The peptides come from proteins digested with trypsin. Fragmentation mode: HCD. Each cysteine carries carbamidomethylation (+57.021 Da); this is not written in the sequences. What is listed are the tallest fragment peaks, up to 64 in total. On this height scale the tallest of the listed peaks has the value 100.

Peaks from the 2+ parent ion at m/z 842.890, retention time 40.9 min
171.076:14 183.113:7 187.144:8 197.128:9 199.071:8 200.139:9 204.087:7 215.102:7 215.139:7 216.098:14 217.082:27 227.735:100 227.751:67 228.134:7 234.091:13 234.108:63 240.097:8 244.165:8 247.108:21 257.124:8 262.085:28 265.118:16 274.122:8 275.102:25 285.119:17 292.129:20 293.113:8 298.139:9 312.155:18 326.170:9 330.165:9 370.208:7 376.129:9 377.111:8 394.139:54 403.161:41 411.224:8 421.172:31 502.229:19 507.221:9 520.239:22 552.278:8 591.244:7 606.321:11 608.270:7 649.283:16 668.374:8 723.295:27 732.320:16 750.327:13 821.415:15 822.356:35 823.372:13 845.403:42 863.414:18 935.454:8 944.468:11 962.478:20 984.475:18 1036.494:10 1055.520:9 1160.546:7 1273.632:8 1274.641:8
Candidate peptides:
* EYQVETIVDTLCTN | 0.99
PTMs: only the fixed ones; Molecular formula: C71H113N17O28S; Explained intensity: 66%; Bonds covered: 11 of 13; Peptide ends: one end was not made by the enzyme; Residues whose order the peaks leave open: E1-Y2, T13-N14
Fragment matches: 187.144 = int TI-CO, 197.128 = int TI-H2O, 200.139 = int QV-CO, 215.102 = int VD, 215.139 = int TI, 216.098 = y2-H2O, 217.082 = y2-NH3, 228.134 = int QV, 234.091 = int CT-CO, 234.108 = y2, 262.085 = int CT, 265.118 = a2, 274.122 = int LC, 275.102 = b2-H2O, 292.129 = int YQ, 293.113 = b2, 312.155 = int VET-H2O, 330.165 = int VET, 376.129 = y3-H2O, 377.111 = y3-NH3, 394.139 = y3, 403.161 = b3-H2O, 421.172 = b3, 502.229 = b4-H2O, 507.221 = y4, 520.239 = b4, 591.244 = y5-NH3, 608.270 = y5, 649.283 = b5, 723.295 = y6, 732.320 = b6-H2O, 750.327 = b6, 822.356 = y7, 845.403 = b7-H2O, 863.414 = b7, 935.454 = y8, 944.468 = b8-H2O, 962.478 = b8, 1036.494 = y9, 1160.546 = b10-H2O, 1273.632 = b11-H2O, 1274.641 = b11-H2O iso1